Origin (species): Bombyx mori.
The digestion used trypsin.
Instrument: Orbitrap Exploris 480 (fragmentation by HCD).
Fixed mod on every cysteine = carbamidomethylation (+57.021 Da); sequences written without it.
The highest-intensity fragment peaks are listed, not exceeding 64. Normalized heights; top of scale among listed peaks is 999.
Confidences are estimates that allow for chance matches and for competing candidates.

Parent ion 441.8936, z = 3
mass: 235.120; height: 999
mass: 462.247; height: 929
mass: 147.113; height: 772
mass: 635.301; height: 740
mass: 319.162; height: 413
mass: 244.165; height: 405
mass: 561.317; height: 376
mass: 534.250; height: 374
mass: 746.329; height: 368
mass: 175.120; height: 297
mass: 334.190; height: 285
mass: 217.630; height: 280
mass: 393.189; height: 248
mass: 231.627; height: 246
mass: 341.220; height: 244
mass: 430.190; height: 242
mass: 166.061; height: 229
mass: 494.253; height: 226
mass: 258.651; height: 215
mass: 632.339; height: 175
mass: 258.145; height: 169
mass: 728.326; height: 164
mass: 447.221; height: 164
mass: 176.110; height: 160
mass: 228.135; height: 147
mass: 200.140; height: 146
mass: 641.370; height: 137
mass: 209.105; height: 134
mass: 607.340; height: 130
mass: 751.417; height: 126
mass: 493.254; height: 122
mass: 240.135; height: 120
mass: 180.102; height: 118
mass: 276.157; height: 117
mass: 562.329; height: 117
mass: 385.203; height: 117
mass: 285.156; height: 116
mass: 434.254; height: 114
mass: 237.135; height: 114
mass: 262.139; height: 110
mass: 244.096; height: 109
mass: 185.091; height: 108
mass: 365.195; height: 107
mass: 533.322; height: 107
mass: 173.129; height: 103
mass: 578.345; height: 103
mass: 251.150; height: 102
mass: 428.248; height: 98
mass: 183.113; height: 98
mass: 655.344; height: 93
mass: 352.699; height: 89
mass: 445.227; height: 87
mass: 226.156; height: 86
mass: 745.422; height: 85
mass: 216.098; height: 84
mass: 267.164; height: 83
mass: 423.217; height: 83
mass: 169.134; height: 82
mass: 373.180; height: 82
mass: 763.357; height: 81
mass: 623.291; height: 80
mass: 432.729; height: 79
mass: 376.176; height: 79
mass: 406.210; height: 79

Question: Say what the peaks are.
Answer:
ion	m/z
y1	147.113
int(VQ-CO)	200.140
int(SQ)	216.098
int(VQ)	228.135
b4 2+	231.627
b2	235.120
int(HV)	237.135
y2	262.139
y3	319.162
b3	334.190
int(HVQ)	365.195
y7-H2O 2+	373.180
y4-NH3	430.190
a4	434.254
y4	447.221
b4	462.247
b9-H2O 2+	494.253
a5	533.322
y5	534.250
b5	561.317
y6	635.301
y7-NH3	746.329
y7	763.357

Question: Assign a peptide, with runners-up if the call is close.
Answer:
  PHVQVQTSQGDK (confidence 99%)

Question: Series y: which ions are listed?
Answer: y1, y2, y3, y4, y5, y6 and y7.

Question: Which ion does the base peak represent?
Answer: The ion b2 gives the peak at m/z 235.120; it corresponds to the first 2 residues (PH), charge 1+.